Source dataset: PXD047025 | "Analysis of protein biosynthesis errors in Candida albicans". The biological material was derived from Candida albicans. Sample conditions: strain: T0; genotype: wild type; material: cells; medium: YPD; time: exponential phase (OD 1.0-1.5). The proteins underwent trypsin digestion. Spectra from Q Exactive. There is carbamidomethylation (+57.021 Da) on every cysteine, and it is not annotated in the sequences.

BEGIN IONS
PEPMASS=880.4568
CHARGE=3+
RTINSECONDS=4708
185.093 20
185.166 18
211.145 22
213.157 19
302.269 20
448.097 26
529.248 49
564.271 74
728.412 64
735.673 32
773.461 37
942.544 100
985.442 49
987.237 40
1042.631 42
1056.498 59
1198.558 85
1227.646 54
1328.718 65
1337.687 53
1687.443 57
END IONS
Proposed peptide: IPDNVTSEEAAAITDAVLTPYHAIK
Certainty: good
Also possible: none close
PTMs: none
Molecular formula: C117H187N29O40
Calculated monoisotopic mass: 2638.3490 Da
Precursor mass error: -0.2 ppm
Matched intensity: 45%
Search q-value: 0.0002
Protein match: Adh5p (ADH5, A0A1D8PS45)
Position in protein: 140-164
Order taken from the database: I1-P2, D3-E9, T14-V17, L18-T19, P20-K25
Explained peaks:
728.412,y6
942.544,y8
1328.718,y12
211.145,b2
985.442,b9
1056.498,b10
1198.558,b12